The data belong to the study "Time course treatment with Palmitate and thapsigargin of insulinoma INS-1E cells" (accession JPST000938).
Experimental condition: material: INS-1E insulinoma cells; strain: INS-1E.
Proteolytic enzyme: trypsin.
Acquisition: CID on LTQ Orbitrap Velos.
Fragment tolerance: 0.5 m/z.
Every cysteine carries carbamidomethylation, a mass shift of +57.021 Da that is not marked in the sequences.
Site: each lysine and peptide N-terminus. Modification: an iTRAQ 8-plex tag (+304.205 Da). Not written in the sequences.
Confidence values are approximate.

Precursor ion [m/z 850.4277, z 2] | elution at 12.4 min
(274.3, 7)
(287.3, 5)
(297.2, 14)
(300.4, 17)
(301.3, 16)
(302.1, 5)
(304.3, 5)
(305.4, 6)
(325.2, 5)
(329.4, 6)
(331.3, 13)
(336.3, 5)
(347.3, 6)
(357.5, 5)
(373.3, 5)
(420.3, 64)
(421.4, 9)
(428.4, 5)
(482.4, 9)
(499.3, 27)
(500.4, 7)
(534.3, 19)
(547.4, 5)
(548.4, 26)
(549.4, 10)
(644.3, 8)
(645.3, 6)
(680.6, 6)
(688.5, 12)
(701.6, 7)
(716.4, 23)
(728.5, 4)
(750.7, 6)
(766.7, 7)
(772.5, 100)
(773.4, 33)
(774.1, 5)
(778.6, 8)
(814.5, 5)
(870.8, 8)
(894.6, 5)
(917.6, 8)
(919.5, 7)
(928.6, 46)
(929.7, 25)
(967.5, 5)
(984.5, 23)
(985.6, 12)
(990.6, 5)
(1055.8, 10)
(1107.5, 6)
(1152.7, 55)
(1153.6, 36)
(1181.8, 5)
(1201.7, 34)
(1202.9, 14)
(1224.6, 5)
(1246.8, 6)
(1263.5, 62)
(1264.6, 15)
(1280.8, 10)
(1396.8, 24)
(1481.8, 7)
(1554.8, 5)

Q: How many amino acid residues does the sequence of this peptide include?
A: It has 13 residues.

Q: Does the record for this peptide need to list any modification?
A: No, none to report.

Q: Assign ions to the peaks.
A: y7 772.5, b1 420.3, y11 1152.7, b6 928.6, y11 isotope 1153.6, b9 1201.7, y7 isotope 773.4, y4 499.3, b2 548.4, b6 isotope 929.7, y9 984.5, b4 716.4, b9 isotope 1202.9, a4 688.5, b2 isotope 549.4, y12 1280.8, b1 isotope 421.4, y4-17 482.4, y2 274.3, y4 isotope 500.4

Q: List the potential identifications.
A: DQPAPDGSEPQVR
Certainty: very strong